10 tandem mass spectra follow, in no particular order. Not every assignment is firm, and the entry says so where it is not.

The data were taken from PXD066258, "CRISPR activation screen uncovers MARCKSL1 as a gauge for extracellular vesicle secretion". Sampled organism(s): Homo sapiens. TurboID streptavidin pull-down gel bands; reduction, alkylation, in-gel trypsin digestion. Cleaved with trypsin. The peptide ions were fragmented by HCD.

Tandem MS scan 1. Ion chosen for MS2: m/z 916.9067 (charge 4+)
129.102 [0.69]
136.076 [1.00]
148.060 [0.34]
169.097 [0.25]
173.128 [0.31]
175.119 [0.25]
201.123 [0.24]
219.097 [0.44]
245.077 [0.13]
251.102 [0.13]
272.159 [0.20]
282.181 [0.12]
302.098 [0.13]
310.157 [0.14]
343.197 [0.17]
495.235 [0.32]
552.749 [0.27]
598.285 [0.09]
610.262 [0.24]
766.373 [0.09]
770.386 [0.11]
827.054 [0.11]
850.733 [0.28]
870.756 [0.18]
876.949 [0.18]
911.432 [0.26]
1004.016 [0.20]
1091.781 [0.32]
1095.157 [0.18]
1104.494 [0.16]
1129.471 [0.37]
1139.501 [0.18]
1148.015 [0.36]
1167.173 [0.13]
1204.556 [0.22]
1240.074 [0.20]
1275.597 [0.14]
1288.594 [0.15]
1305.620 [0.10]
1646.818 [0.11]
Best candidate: KPEENPASKFSSASKYAALSVDGEDENEGEDYAE as its M+1 isotope (0.55)
Fragment ions:
mz,ion
136.076,Imm-Y
148.060,y1
169.097,b3-H2O^2
219.097,y2
272.159,int(ALS)
302.098,int(DGE)
343.197,int(AALS)
598.285,b5
766.373,b7
1004.016,b19^2

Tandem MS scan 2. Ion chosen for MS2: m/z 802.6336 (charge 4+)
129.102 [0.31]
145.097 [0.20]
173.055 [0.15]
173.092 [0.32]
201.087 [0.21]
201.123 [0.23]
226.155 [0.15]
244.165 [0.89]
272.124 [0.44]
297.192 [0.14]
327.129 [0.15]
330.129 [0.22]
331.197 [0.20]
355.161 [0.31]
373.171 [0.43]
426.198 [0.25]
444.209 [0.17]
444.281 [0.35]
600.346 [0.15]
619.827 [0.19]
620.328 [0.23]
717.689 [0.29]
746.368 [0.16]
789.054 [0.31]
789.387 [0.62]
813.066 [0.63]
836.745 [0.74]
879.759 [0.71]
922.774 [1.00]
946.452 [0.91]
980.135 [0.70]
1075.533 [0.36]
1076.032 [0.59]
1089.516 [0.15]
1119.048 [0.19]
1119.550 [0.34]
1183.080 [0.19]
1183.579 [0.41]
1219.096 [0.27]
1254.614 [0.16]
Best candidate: GDVTAEEAAGASPAKANGQEN(+0.98)GHVKSNGDLSPK (0.45); GDVTAEEAAGASPAKAN(+0.98)GQENGHVKSNGDLSPK (0.30); GDVTAEEAAGASPAKANGQENGHVKSN(+0.98)GDLSPK (0.05)
Fragment ions, assuming the first:
mz,ion
129.102,y1-H2O
173.055,b2
226.155,y2-H2O
244.165,y2
272.124,b3
297.192,int(PAK)
330.129,int(AEE)
331.197,y3
355.161,b4-H2O
373.171,b4
426.198,b5-H2O
444.209,b5
444.281,y4
619.827,y12^2
620.328,y12^2+i

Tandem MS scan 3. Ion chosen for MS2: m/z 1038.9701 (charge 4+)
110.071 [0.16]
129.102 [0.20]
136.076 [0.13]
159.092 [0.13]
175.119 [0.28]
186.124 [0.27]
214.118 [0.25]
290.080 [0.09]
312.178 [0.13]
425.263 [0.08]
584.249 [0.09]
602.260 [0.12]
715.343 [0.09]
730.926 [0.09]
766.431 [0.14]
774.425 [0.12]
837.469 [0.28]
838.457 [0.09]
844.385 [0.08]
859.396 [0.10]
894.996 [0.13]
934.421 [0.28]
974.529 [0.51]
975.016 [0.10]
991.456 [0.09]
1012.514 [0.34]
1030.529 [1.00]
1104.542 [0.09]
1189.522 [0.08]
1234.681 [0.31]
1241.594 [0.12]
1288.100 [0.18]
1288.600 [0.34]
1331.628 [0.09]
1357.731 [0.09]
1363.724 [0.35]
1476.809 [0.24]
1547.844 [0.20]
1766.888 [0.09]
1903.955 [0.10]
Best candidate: NVLGWQDANSTEFDPTTSHPVVVDMPEHNPGQMGGTMR as its M+1 isotope (0.50)
Fragment ions:
mz,ion
110.071,Imm-H
159.092,Imm-W
175.119,y1
186.124,a2
214.118,b2
934.421,y9
1288.100,y24^2
1288.600,y24^2+i

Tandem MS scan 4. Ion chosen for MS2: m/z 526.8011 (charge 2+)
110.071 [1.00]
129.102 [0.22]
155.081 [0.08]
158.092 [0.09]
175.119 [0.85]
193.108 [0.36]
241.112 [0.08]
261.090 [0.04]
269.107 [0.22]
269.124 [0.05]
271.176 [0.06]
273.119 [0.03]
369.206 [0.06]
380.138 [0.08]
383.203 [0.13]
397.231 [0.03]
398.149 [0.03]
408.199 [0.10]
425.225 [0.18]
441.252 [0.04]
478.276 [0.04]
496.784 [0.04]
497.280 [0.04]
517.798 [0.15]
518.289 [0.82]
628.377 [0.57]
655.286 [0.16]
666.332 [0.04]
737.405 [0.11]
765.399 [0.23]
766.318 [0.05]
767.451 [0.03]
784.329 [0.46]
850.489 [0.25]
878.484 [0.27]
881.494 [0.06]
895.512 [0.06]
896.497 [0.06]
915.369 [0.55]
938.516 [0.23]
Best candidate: PGNRPGSVIR (0.99)
Calculated mass: 1051.5887 Da
Precursor mass error: -1.0 ppm
Bonds covered: 7 of 9
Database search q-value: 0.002
Protein match: C-Jun-amino-terminal kinase-interacting protein 4 (SPAG9, O60271)
Location: 1182-1191
Termini: one end was not made by the enzyme
Fragment ions:
mz,ion
155.081,b2
158.092,y1-NH3
175.119,y1
269.124,b3
271.176,y2-NH3
383.203,b8^2
397.231,a4
408.199,b4-NH3
425.225,b4
441.252,y8-NH3^2
478.276,y9^2
517.798,p-H2O^2
518.289,p-NH3^2
628.377,y6
666.332,b7
737.405,a8
765.399,b8
767.451,y7-NH3
850.489,a9
878.484,b9
881.494,y8-NH3
938.516,y9-NH3

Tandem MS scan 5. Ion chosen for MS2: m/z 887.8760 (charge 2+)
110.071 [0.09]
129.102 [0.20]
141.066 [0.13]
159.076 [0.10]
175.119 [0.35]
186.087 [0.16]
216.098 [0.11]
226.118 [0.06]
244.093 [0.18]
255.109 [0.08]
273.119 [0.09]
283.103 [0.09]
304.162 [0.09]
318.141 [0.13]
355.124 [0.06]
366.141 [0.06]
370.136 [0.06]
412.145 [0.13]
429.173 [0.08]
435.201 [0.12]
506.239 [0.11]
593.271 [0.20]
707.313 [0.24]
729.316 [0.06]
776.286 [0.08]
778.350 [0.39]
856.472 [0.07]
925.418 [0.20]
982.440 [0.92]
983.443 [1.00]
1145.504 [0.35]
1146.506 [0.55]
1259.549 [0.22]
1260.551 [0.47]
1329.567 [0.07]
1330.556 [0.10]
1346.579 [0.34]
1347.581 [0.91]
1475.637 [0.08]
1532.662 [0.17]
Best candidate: GN(+0.98)AGQSNYGFANSAMER (0.95)
Calculated mass: 1773.7377 Da
Precursor mass error: -0.1 ppm
Bonds covered: 13 of 16
Protein match: Fatty acid synthase (FASN, P49327)
Location: 2027-2043
Fragment ions:
mz,ion
141.066,int(SA-H2O)
159.076,int(SA)
175.119,y1
186.087,int(GQ)
216.098,a3
244.093,b3
255.109,int(GQS-H2O)
273.119,int(GQS)
283.103,b4-H2O
304.162,y2
412.145,b5-NH3
429.173,b5
435.201,y3
506.239,y4
593.271,y5
707.313,y6
729.316,y13-NH3^2
776.286,b8-NH3
778.350,y7
925.418,y8
982.440,y9
983.443,y9+i
1145.504,y10
1259.549,y11
1346.579,y12

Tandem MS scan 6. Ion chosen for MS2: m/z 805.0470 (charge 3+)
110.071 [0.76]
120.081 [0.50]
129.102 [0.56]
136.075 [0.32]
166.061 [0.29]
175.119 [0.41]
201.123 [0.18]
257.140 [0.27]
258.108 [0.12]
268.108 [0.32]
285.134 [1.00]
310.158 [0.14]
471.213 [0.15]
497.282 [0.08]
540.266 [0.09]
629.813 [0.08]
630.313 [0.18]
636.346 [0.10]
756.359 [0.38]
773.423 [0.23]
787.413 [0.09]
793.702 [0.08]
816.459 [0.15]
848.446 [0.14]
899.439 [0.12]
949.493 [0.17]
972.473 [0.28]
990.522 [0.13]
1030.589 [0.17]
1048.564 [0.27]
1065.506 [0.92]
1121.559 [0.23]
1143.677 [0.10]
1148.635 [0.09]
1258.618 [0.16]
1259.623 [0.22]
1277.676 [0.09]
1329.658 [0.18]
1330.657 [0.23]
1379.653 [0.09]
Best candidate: FHWEQDQIAHMK(+226.08)NYIAR (0.90)
Calculated mass: 2412.1256 Da
Precursor mass error: -2.7 ppm
Bonds covered: 8 of 16
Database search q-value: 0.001
Protein match: ATP-binding cassette sub-family F member 2 (ABCF2, Q9UG63)
Location: 328-344
Fragment ions:
mz,ion
110.071,Imm-H
120.081,Imm-F
136.075,Imm-Y
175.119,y1
257.140,a2
258.108,int(EQ)
285.134,b2
471.213,b3
629.813,y8^2
636.346,y5
990.522,y6
1121.559,y7
1258.618,y8
1259.623,y8+i
1329.658,y9
1330.657,y9+i

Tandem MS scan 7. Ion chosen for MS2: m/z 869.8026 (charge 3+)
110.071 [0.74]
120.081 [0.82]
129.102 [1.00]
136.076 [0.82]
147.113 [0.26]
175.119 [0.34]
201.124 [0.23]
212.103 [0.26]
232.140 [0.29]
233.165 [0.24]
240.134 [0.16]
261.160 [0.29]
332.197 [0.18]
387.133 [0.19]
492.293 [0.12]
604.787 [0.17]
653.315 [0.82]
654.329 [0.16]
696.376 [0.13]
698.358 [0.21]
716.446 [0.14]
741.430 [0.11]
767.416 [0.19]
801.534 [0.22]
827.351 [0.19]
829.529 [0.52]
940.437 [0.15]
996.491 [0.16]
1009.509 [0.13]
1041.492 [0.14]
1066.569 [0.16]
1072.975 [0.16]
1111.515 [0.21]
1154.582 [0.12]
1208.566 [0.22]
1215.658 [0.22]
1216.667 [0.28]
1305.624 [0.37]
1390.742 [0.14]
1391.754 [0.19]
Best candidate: IRVIFSIPC(+57.02)EPNLDALIQNQHK as its M+2 isotope (0.90)
Calculated mass: 2604.3846 Da
Bonds covered: 7 of 21
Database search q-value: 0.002
Protein match: 5'-3' exoribonuclease 1 (XRN1, Q8IZH2)
Location: 885-906
Fragment ions:
mz,ion
110.071,Imm-H
120.081,Imm-F
129.102,y1-H2O
147.113,y1
233.165,b4-NH3^2
387.133,int(PC(+57.02)E)
654.329,y5
716.446,b6
767.416,y6
801.534,a7
829.529,b7
1066.569,y9
1215.658,b10
1216.667,b10+i
1390.742,y12
1391.754,y12+i

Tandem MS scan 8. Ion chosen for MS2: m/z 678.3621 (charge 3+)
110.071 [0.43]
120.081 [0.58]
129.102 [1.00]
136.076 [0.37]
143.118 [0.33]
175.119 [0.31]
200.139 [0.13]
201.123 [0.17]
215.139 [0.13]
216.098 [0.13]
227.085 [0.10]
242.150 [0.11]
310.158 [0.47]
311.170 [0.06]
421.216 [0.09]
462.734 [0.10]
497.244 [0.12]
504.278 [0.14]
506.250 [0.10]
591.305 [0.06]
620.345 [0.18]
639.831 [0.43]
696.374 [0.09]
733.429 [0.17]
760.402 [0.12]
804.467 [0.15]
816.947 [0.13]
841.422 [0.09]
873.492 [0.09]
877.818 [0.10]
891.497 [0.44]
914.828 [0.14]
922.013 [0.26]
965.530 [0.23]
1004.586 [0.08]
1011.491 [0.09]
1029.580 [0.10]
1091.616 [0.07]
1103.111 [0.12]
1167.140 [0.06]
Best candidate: KATEGK(+226.08)TSLSALTQLMK (0.85)
Calculated mass: 2032.0697 Da
Precursor mass error: -2.6 ppm
Bonds covered: 8 of 16
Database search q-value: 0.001
Protein match: Syntaxin-binding protein 3 (STXBP3, O00186)
Location: 316-332
Fragment ions:
mz,ion
129.102,y1-H2O
200.139,b2
421.216,b6^2
462.734,b7-H2O^2
506.250,b8-H2O^2
620.345,y5
733.429,y6
804.467,y7
841.422,b6
873.492,y8-H2O
891.497,y8
1004.586,y9
1011.491,b8-H2O
1091.616,y10

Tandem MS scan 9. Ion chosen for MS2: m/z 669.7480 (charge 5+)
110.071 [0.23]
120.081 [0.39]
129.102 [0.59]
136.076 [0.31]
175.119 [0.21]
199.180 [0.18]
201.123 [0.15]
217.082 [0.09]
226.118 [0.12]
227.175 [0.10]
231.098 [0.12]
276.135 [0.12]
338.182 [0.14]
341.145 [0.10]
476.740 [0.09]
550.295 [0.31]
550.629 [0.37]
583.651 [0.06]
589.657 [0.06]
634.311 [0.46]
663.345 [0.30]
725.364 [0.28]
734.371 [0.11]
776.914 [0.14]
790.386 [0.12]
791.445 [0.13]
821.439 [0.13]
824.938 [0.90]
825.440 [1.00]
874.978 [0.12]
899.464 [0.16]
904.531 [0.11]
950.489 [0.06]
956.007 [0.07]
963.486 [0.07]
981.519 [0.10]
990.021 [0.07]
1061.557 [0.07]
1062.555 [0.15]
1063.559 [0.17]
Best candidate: LLEKHDESVTDVTEVPQDFEKIKPVEYR as its M+1 isotope (0.90)
Calculated mass: 3342.6984 Da
Bonds covered: 10 of 27
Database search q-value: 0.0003
Protein match: Kinesin-like protein KIF16B (KIF16B, Q96L93)
Location: 874-901
Fragment ions:
mz,ion
110.071,Imm-H
120.081,Imm-F
136.076,Imm-Y
175.119,y1
199.180,a2
201.123,int(VT)
217.082,int(ES)
226.118,int(PQ)
227.175,b2
231.098,int(TE)
338.182,y2
341.145,int(PQD)
476.740,b8^2
550.295,y13^3
550.629,y13^3+i
634.311,b11^2
663.345,y5
725.364,b13-H2O^2
734.371,b13^2
791.445,y6
824.938,y13^2
825.440,y13^2+i
904.531,y7

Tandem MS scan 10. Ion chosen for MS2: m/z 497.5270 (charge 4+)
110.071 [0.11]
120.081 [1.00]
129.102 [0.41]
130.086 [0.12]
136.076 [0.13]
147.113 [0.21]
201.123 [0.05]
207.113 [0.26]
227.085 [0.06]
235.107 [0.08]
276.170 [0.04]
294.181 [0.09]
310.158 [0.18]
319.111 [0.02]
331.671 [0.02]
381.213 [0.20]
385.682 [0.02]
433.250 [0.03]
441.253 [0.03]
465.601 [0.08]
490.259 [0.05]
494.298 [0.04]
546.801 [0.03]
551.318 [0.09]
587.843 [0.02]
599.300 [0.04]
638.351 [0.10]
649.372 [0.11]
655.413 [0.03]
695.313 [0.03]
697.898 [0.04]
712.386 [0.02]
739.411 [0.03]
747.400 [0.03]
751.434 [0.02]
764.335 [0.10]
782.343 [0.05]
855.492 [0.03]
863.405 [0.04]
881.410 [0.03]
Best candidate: FSFKKPFK(+226.08)LSGLSFK (0.45); FSFKK(+226.08)PFKLSGLSFK (0.40); FSFK(+226.08)KPFKLSGLSFK (0.05)
Protein match: MARCKS-related protein (MARCKSL1, P49006)
Location: 92-106
Fragment ions, assuming the first:
mz,ion
120.081,Imm-F
129.102,y1-H2O
130.086,y1-NH3
147.113,y1
201.123,int(LS)
207.113,a2
235.107,b2
276.170,y2-H2O
294.181,y2
381.213,y3
494.298,y4
551.318,y5
599.300,int(PFK(+226.08))
638.351,y6
712.386,int(PFK(+226.08)L)
739.411,y11^2
747.400,b11^2
751.434,y7